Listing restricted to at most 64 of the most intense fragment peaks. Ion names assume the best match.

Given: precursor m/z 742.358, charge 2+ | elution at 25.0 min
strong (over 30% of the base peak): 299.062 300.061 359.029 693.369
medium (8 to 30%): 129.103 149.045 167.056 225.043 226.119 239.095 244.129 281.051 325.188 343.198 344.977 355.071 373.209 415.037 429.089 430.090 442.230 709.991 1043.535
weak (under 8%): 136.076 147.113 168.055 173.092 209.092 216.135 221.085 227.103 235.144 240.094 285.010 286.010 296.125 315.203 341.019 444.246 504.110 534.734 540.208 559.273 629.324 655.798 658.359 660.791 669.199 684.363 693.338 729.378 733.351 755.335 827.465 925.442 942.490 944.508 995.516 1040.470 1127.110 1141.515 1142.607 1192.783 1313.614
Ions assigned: 147.113 = y1 | 373.209 = y3 | 540.208 = y4 | 755.335 = y6 | 925.442 = y8 | 1040.470 = y9 | 1141.515 = y10 | 244.129 = b2 | 343.198 = b3 | 444.246 = b4 | 559.273 = b5 | 729.378 = b7 | 944.508 = b9 | 129.103 = y1-18 | 442.230 = y4-98 | 827.465 = y8-98 | 942.490 = y9-98 | 1043.535 = y10-98 | 1142.607 = y11-98 | 226.119 = b2-18 | 227.103 = b2-17 | 325.188 = b3-18 | 660.791 = b12-17^2 | 216.135 = a2 | 315.203 = a3 | 693.369 = precursor-98^2 | 733.351 = precursor-18^2
Best hit: DKVTDGISKS[+79.9663]PEK
Reliability: 0.99
Modified residues: phosphorylation on S10
Matched intensity: 32%
Protein's organism: Mus musculus
Measured neutral mass: 1482.701 Da
Order not fixed by the main ion series: D1-K2, G6-I7, S8-K9, P11-E12

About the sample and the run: The sample was obtained from Mus musculus. Conditions of this sample: material: cerebellar neural progenitor cells (primary culture); extract: phosphopeptides. Peptides were produced with trypsin as the protease. Which instrument? LTQ Orbitrap Elite.